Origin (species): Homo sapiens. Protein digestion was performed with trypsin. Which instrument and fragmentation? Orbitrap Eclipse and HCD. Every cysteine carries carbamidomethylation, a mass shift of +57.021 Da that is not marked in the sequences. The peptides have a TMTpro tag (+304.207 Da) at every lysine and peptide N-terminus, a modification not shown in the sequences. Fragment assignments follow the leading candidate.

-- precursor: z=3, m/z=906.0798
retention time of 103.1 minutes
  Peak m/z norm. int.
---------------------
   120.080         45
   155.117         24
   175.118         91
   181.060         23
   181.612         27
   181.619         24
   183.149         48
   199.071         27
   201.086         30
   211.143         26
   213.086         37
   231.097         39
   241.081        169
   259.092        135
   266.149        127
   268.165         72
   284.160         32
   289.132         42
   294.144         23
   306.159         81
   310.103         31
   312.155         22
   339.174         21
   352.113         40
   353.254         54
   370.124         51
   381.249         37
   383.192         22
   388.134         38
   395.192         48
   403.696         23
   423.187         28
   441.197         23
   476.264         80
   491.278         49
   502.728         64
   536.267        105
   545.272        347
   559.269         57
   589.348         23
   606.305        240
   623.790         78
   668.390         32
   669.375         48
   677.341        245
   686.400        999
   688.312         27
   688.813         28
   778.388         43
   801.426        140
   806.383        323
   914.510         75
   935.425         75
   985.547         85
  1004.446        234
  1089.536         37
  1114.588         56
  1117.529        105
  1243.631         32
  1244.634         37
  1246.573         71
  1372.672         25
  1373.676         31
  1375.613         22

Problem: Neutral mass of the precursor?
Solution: Evaluating 3 × (m/z − 1.00728) gives 2715.218 Da.

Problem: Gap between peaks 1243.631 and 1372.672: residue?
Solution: The distance between the peaks is 129.041, which fits the residue mass of glutamate (E), 129.043.

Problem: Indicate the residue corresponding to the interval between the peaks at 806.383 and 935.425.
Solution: The gap equals 129.042 and corresponds to glutamate (E), which has a residue mass of 129.043.

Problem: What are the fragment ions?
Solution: 175.118 y1 | 183.149 int. PL-CO | 201.086 int. AE | 211.143 int. PL | 213.086 int. DP | 231.097 int. EE-CO | 241.081 int. EE-H2O | 259.092 int. EE | 268.165 int. PLG | 289.132 y2-NH3 | 306.159 y2 | 370.124 int. EEE-H2O | 381.249 int. PLGI | 383.192 int. DPLG | 388.134 int. EEE | 476.264 y4 | 491.278 b2 | 589.348 y5 | 606.305 b3 | 669.375 y6-NH3 | 677.341 b4 | 686.400 y6 | 778.388 a5 | 801.426 y7 | 806.383 b5 | 914.510 y8 | 935.425 b6 | 985.547 y9 | 1004.446 b7-H3PO4 | 1114.588 y10 | 1117.529 b8-H3PO4 | 1243.631 y11 | 1244.634 y11 isotope | 1246.573 b9-H3PO4 | 1372.672 y12 | 1373.676 y12 isotope | 1375.613 b10-H3PO4

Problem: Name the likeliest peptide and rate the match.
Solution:
#1 GEDAEES[Phospho]LEEEEALDPLGIMR (secure, 99%)

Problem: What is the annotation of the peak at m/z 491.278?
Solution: The ion b2 gives the peak at m/z 491.278; it corresponds to the first 2 residues (GE), charge 1+.

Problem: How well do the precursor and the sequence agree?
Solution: The error is +0.6 ppm, given a calculated m/z of 906.0792.